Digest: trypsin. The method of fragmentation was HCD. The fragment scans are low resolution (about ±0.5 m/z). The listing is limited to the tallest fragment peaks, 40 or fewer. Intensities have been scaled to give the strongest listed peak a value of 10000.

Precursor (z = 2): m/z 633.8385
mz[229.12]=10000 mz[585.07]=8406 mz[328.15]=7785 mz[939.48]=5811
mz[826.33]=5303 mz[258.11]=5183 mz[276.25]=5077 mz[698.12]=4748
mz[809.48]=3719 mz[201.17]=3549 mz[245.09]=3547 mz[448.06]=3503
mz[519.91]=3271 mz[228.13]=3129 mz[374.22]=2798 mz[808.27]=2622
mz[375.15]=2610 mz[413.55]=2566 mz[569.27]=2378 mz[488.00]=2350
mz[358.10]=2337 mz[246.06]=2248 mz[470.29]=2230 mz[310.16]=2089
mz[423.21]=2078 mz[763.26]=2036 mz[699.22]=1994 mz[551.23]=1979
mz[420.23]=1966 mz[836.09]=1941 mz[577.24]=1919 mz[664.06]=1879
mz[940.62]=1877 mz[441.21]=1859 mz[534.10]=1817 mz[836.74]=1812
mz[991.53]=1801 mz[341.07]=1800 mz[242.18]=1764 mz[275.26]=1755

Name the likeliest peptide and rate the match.
LDVIQLHGDEK
Confidence: very strong

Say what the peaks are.
201.17 is a2 | 229.12 is b2 | 276.25 is y2 | 310.16 is b3-H2O | 328.15 is b3 | 413.55 is y7++ | 423.21 is b4-H2O | 441.21 is b4 | 448.06 is y4 | 470.29 is y8++ | 519.91 is y9++ | 551.23 is b5-H2O | 569.27 is b5 | 577.24 is y10++ | 585.07 is y5 | 698.12 is y6 | 699.22 is y6 M+1 | 808.27 is y7-H2O | 826.33 is y7 | 939.48 is y8 | 940.62 is y8 M+1 | 991.53 is b9

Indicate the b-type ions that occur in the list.
b2, b3, b4, b5 and b9.

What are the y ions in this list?
y2, y4, y5, y6, y7, y8, y9 and y10.

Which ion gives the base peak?
m/z 229.12 is due to b2, that is, the first 2 residues (LD), charge 1+.

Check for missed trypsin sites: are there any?
Zero missed sites.